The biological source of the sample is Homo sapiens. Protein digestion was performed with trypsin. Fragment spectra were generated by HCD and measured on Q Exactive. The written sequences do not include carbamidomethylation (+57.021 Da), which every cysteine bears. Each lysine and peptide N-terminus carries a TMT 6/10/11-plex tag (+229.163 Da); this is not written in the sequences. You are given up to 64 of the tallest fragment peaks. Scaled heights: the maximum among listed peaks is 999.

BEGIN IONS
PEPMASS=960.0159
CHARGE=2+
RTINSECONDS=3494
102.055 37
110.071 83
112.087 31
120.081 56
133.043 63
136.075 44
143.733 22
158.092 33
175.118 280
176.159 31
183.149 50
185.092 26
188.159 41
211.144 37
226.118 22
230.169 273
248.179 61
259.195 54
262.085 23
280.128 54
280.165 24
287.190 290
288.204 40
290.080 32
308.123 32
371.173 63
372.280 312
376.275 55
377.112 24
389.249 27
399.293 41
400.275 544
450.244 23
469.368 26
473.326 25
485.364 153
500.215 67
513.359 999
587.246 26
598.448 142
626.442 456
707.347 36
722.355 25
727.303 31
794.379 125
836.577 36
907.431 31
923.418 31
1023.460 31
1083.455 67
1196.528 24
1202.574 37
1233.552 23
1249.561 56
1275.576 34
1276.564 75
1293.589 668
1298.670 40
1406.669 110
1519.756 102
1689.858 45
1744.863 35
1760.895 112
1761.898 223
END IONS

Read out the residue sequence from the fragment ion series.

Precursor m/z = 960.0159, charge = 2+, neutral mass = 1918.017 Da.

y ladder, starting at 19.018 for water plus a proton, read from the C-terminus:
y1 175.118: +156.100 = R
y2 288.204: +113.086 = L/I
y3 389.249: +101.045 = T
y? 707.347: +318.098 = a gap of unknown composition
y? 794.379: +87.032 = S
y? 923.418: +129.039 = E
y? 1083.455: +160.037 = C(+57.02)
y? 1196.528: +113.073 = L/I
y? 1293.589: +97.061 = P
y? 1406.669: +113.080 = L/I
y? 1519.756: +113.087 = L/I
How far from the last y ion to MH+? 399.27 = a gap that fits A + V, or G + L/I, after taking off the terminal +229.16 (order open)

b ions read from the N-terminal end; the starting point is a proton (1.007):
b1 287.190: +286.183 = G with the terminal +229.16
b2 400.275: +113.085 = L/I
b3 513.359: +113.084 = L/I
b4 626.442: +113.083 = L/I
b6 836.577: +210.135 = a gap that fits L/I + P (order open)

That gives GLLLPLCES(318.098 Da)TLR; these steps do not settle the rest. Mass does not tell L from I, so L stands for either.

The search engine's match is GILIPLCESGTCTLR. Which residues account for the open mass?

318.098: GTC(+57.02), 318.100 by calculation
The peptide's calculated mass is 1918.022 Da.

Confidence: firm
Ions assigned:
| m/z | ion |
|---|---|
| 102.055 | E immonium |
| 112.087 | R-17 immonium |
| 133.043 | C(cam) immonium |
| 158.092 | y1-17 |
| 175.118 | y1 |
| 183.149 | IP-28 internal |
| 211.144 | IP internal |
| 230.169 | intact tag |
| 259.195 | a1 |
| 262.085 | TC internal |
| 287.190 | b1 |
| 288.204 | y2 |
| 290.080 | CE internal |
| 371.173 | PLC internal |
| 372.280 | a2 |
| 377.112 | CES internal |
| 389.249 | y3 |
| 400.275 | b2 |
| 485.364 | a3 |
| 500.215 | PLCE internal |
| 513.359 | b3 |
| 587.246 | PLCES internal |
| 598.448 | a4 |
| 626.442 | b4 |
| 707.347 | y6 |
| 794.379 | y7 |
| 836.577 | b6 |
| 923.418 | y8 |
| 1083.455 | y9 |
| 1196.528 | y10 |
| 1275.576 | y11-18 |
| 1276.564 | y11-17 |
| 1293.589 | y11 |
| 1406.669 | y12 |
| 1519.756 | y13 |